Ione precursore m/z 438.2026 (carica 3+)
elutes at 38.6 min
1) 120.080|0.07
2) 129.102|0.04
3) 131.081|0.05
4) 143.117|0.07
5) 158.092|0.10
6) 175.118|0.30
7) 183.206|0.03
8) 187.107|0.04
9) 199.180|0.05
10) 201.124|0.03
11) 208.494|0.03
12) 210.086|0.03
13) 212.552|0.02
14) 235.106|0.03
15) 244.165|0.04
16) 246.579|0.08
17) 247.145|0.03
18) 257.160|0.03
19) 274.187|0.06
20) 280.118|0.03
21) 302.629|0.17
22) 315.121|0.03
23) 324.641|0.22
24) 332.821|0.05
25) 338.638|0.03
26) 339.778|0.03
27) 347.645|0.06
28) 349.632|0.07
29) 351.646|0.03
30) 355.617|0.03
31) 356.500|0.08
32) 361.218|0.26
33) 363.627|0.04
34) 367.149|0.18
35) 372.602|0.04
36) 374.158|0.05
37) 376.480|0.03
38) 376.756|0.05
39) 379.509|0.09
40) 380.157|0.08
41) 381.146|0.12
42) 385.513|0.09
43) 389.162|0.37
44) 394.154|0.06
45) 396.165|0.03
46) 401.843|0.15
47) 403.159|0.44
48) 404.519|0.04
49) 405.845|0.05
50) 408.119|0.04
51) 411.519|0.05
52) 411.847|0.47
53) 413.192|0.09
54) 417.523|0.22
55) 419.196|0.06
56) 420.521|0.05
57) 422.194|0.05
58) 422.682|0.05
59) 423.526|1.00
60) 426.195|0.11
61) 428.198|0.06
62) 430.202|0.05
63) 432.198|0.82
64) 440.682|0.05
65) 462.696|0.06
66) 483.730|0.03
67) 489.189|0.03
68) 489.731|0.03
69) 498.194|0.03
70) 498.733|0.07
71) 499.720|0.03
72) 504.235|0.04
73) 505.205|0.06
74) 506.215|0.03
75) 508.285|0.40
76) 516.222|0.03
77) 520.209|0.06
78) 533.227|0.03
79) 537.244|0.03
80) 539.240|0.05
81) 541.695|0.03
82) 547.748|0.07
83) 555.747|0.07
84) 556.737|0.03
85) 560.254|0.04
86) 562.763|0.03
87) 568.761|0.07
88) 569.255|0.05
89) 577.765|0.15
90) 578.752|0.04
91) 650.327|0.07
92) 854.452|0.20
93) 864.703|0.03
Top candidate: GTSAHLAEFSVR and a calcium ion in place of two protons (+37.947 Da), position not fixed by the fragments
Posterior probability: 90%
Protein match: Nitrogen regulatory protein P-II (NVIE_013340, A0A060HPU0) | Position in protein: 49-60
Fragment matches:
- precursor-H2O+++, 432.198
- b8++, 403.159
- y4, 508.285
- y1, 175.118
- y3, 361.218
- y10++, 577.765
- y1-NH3, 158.092
- y10+++, 385.513
- y9+++, 356.500
- y10-H2O++, 568.761
- F immonium, 120.080
- y8++, 498.733
- y11+++, 419.196
- b10++, 520.209
- y2, 274.187
- b8-H2O++, 394.154
- a2, 131.081
- y7++, 430.202
- y10-NH3++, 569.255
- y2-NH3, 257.160

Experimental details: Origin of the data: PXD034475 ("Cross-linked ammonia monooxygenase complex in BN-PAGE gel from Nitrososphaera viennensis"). This one is from Nitrososphaera viennensis EN76. Recorded for this sample: strain: EN76; material: membrane protein complex (ammonia monooxygenase band); treatment: DSSO cross-linking; medium: freshwater medium with ammonium chloride and pyruvate, continuous culture; extract: DDM membrane extract, BN-PAGE band 7. enzyme=trypsin. Data were collected with HCD fragmentation on Q Exactive HF.